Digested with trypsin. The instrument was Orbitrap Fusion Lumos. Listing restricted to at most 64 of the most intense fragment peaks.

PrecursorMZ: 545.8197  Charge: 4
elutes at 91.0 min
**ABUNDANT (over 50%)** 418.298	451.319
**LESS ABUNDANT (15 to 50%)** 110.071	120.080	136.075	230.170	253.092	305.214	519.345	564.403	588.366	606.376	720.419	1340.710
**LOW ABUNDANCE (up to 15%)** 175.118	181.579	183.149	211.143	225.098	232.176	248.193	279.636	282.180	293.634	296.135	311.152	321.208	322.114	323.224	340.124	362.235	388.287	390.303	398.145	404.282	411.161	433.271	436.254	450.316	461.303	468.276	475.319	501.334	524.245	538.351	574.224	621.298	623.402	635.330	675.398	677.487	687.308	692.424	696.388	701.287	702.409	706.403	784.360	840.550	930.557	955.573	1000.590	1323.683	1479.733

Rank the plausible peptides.
  (+304.21)-LTSNPLASHDYILK(+304.21), 99%

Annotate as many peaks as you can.
imm. H at 110.07; imm. Y at 136.08; int(PL-28) at 183.15; int(PL) at 211.14; int(SH) at 225.10; int(HD) at 253.09; int(PLA) at 282.18; int(ASH) at 296.14; whole tag at 305.21; int(SHD-18) at 322.11; int(SHD) at 340.12; a1 at 390.30; int(ASHD) at 411.16; b1 at 418.30; y1 at 451.32; b2-18 at 501.33; b2 at 519.35; y2 at 564.40; b3-18 at 588.37; b3 at 606.38; int(PLASHD) at 621.30; y3 at 677.49; a4 at 692.42; b4-18 at 702.41; b4 at 720.42; y4 at 840.55; b6 at 930.56; y5 at 955.57; b10-17 at 1323.68; b10 at 1340.71